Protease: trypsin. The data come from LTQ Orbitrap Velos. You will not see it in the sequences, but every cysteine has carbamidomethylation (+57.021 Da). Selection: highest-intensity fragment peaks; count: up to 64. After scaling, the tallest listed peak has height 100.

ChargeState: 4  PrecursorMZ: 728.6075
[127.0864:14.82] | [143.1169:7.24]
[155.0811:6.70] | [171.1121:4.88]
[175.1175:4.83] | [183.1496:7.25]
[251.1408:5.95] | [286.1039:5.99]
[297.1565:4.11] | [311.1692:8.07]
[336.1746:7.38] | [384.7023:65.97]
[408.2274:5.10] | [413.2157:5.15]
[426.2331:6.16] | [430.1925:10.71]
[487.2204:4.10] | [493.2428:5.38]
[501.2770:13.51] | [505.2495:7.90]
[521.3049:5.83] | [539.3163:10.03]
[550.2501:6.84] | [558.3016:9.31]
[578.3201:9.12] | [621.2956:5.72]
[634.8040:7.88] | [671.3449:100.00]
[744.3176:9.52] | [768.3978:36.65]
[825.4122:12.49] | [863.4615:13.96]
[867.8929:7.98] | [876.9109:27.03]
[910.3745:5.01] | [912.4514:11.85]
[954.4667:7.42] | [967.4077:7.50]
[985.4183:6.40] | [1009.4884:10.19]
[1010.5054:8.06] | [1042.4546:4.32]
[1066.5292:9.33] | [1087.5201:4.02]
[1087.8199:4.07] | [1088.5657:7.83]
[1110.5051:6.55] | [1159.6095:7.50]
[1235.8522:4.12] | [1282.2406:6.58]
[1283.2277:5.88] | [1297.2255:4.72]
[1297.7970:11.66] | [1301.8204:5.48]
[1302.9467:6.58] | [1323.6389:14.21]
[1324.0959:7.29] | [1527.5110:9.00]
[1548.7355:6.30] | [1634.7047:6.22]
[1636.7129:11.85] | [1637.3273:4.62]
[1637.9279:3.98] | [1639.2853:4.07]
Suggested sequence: GLTGPIGPP(+15.99)GPAGAP(+15.99)GDKGEAGP(+15.99)SGPP(+15.99)GPTGAR (confidence 0.20) or GLTGPIGPP(+15.99)GP(+15.99)AGAP(+15.99)GDKGEAGPSGPP(+15.99)GPTGAR (confidence 0.05) or another sequence or form (confidence 0.75)
The peaks do not settle the modification site.
Annotated peaks for the leading candidate: 127.09 internal GP-CO, 143.12 a2, 155.08 internal GP, 171.11 b2, 175.12 y1, 251.14 y5^2+, 286.10 internal P(+15.99)GD, 297.16 internal PAGA, 311.17 b4-H2O, 336.17 y7^2+, 384.70 y8^2+, 408.23 b5-H2O, 413.22 y9^2+, 426.23 b5, 430.19 internal DKGE, 493.24 internal PP(+15.99)GPAG, 501.28 y5, 521.30 b6-H2O, 539.32 b6, 558.30 y6, 578.32 b7-H2O, 671.34 y7, 768.40 y8, 825.41 y9, 863.46 b10, 867.89 y19-H2O^2+, 876.91 y19^2+, 912.45 y10, 1088.57 b13, 1159.61 b14